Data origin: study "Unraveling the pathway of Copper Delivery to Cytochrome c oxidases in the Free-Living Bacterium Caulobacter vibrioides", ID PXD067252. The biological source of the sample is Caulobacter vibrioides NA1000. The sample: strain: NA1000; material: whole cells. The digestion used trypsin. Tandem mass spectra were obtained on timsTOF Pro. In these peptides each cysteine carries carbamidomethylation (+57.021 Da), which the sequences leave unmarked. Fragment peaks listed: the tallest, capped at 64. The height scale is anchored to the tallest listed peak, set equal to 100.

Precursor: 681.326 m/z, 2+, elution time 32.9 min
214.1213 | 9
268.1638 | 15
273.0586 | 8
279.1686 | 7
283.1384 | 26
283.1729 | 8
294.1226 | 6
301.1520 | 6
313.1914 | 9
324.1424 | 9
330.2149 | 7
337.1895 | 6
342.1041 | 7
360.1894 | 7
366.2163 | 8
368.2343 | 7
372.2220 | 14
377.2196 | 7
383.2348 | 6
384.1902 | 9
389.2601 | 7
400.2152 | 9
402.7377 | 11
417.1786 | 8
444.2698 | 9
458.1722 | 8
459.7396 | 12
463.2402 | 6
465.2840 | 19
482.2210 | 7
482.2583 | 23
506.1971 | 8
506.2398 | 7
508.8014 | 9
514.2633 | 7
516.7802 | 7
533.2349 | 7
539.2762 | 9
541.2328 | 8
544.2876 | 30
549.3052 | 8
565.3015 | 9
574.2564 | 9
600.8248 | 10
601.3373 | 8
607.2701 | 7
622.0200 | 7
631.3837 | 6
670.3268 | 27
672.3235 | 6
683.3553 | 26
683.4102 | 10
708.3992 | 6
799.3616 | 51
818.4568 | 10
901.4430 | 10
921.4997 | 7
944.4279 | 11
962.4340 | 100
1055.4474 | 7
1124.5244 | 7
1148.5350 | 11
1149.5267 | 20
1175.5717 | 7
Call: AAASVYEMGSTFK (almost certain)
PTMs: none
Intensity explained: 38%
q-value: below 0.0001
Precursor neutral mass: 1360.637 Da
Peak annotations: 962.4340 y8 | 799.3616 y7 | 670.3268 y6 | 283.1384 b4-H2O | 482.2583 y4 | 944.4279 y8-H2O | 1148.5350 y10 | 400.2152 b5 | 214.1213 b3 | 539.2762 y5 | 377.2196 y3-H2O | 301.1520 b4 | 672.3235 p-H2O++